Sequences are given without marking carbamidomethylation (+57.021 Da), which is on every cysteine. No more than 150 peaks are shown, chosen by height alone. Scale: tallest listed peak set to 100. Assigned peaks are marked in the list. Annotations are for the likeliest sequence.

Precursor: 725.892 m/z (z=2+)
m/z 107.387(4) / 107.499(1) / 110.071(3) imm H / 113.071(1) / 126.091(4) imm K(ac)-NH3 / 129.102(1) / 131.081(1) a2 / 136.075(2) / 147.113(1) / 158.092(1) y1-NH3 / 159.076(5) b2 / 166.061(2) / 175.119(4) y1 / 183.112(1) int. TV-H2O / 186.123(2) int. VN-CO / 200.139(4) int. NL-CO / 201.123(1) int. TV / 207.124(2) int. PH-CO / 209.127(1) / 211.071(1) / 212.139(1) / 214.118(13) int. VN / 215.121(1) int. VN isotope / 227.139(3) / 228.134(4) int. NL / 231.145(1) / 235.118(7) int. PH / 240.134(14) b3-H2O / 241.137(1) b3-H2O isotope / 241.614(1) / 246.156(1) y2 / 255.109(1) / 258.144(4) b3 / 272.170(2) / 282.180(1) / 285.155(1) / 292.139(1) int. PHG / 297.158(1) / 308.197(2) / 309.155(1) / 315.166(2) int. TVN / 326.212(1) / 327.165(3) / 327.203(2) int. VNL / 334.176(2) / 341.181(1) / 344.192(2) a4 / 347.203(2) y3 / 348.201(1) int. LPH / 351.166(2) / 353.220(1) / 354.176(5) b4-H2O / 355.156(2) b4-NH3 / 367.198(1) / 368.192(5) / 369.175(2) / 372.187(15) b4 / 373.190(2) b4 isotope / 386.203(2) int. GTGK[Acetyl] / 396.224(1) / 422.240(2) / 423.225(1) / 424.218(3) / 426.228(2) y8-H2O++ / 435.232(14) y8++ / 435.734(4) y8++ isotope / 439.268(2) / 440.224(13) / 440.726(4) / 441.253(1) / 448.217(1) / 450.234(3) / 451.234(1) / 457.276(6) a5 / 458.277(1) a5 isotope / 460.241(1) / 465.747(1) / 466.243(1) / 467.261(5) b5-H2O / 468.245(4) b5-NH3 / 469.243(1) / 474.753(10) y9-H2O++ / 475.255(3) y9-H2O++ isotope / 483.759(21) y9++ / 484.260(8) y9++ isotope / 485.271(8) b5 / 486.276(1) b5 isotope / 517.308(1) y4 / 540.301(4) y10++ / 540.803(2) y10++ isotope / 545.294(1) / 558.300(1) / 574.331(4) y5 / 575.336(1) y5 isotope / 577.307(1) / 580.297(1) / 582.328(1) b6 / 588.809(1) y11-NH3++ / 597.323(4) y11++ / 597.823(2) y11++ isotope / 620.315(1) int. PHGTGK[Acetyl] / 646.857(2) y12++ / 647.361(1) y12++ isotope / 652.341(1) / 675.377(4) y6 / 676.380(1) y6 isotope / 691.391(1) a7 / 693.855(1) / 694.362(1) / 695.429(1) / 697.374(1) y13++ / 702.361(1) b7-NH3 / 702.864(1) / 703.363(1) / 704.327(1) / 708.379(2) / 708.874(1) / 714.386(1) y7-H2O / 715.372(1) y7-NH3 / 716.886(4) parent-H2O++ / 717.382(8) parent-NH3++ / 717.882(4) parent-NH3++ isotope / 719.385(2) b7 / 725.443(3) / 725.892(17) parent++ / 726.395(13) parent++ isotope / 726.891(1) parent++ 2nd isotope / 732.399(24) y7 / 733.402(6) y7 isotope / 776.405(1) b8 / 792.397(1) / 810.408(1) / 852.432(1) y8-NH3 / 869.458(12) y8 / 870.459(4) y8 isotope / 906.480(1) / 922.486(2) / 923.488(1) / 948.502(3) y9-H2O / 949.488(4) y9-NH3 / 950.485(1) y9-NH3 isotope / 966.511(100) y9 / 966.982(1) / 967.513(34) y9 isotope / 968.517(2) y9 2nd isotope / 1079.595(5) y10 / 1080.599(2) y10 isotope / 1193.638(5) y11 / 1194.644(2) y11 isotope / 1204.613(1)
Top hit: GTVNLPHGTGK[Acetyl]TAR, confident, 99%
Modifications: acetylation on K11
Elemental formula: C61H103N21O20
Monoisotopic mass: 1449.7688 Da
Cleavages seen: 13 of 13
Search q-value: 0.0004
Protein match: Large ribosomal subunit protein uL1 (rplA, P48950)
Protein positions: 61-74
Precursor neutral mass: 1449.769 Da

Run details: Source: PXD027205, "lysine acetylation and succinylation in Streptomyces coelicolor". The material is from Streptomyces coelicolor. The study maps lysine acetylation and succinylation in Streptomyces coelicolor and tests how deleting the sirtuin-type deacylases CobB1 and CobB2 changes them. Wild type was profiled for the acetylome, and wild type, ∆SccobB1 and ∆SccobB2 were quantified in three biological replicates after antibody enrichment of acetylated or succinylated peptides. Recorded for this sample: strain: M145; material: mycelium cells; medium: TSB with 50 mM glucose; time: log phase, 2 days. The proteins had been digested by trypsin. The instrument in this experiment was Q Exactive HF-X; ions were fragmented by HCD.